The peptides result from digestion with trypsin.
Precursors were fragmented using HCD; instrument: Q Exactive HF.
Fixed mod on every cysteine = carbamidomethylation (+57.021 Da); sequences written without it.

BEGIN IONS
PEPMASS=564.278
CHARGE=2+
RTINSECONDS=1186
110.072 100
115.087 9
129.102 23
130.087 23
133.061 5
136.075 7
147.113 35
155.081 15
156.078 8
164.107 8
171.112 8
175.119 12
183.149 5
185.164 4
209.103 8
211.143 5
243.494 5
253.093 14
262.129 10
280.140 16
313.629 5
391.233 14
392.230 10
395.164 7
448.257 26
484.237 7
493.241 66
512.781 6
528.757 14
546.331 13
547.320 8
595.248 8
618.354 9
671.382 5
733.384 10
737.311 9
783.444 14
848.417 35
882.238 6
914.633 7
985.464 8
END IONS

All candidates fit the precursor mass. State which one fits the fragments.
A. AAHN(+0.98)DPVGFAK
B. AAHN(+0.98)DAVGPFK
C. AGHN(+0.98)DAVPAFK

Candidate B. Compare the matched b and y ions: 9 for A, 13 for B and 2 for C.

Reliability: 99%
Peak annotations: 110.07 [imm H] | 115.09 [a2] | 129.10 [y1-H2O] | 130.09 [y1-NH3] | 147.11 [y1] | 155.08 [int. GP] | 171.11 [int. AV] | 209.10 [int. AH] | 253.09 [int. HN(+0.98)] | 262.13 [b3-H2O] | 280.14 [b3] | 391.23 [y3] | 395.16 [b4] | 448.26 [y4] | 484.24 [y9-H2O²⁺] | 493.24 [y9²⁺] | 528.76 [y10²⁺] | 547.32 [y5] | 618.35 [y6] | 733.38 [y7] | 737.31 [b8] | 848.42 [y8] | 985.46 [y9]